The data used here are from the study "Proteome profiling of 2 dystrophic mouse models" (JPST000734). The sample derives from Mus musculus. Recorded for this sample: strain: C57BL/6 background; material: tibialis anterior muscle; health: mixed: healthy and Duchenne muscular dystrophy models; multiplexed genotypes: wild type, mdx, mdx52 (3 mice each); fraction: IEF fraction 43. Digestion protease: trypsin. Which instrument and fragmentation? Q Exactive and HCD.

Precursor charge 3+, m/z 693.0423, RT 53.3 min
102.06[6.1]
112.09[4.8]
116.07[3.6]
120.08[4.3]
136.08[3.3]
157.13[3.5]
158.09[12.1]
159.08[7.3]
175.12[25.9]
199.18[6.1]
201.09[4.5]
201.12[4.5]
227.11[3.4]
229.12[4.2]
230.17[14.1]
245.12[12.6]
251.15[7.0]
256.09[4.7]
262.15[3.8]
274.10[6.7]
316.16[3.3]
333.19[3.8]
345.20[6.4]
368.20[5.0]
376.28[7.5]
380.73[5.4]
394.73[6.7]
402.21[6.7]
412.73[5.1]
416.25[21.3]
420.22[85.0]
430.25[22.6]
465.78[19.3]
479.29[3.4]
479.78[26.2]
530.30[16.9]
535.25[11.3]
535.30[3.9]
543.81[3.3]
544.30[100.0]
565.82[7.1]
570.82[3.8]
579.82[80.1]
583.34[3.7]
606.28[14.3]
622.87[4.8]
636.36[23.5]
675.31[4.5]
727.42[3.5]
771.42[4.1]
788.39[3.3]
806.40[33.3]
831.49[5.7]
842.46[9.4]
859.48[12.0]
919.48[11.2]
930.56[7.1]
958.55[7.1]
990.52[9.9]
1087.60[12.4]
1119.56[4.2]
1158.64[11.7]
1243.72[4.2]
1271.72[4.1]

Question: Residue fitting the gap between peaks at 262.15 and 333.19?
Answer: Spacing 71.04 -> alanine (A), residue mass 71.04.

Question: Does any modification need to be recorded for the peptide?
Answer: Reportable modification: yes; a TMT 6/10/11-plex tag on the N-terminus.

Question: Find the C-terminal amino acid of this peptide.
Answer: R = arginine.

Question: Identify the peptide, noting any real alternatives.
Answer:
1) (+229.16)-DRVTSAVEALLSADSASR [very strong]

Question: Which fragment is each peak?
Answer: 102.06 immonium E; 112.09 immonium R-NH3; 158.09 y1-NH3; 159.08 int(SA); 175.12 y1; 201.09 int(EA); 201.12 int(VT); 229.12 int(VE); 230.17 intact tag; 245.12 y2-NH3; 251.15 b2++; 256.09 int(SAD-H2O); 262.15 y2; 274.10 int(SAD); 316.16 y3-NH3; 333.19 y3; 345.20 b1; 394.73 b5++; 402.21 y4-H2O; 420.22 y4; 430.25 b6++; 479.78 b7++; 535.25 y5; 535.30 b8-H2O++; 544.30 b8++; 570.82 b9-H2O++; 579.82 b9++; 583.34 b3-NH3; 606.28 y6; 636.36 b10++; 675.31 y7-H2O; 727.42 b12-H2O++; 771.42 b5-NH3; 788.39 y8-H2O; 806.40 y8; 831.49 a6; 842.46 b6-NH3; 859.48 b6; 919.48 y9; 930.56 a7; 958.55 b7; 990.52 y10; 1087.60 b8; 1119.56 y11; 1158.64 b9; 1243.72 a10; 1271.72 b10

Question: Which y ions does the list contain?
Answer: y1, y2, y3, y4, y5, y6, y8, y9, y10 and y11.

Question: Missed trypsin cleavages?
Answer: The count is 1, after R2.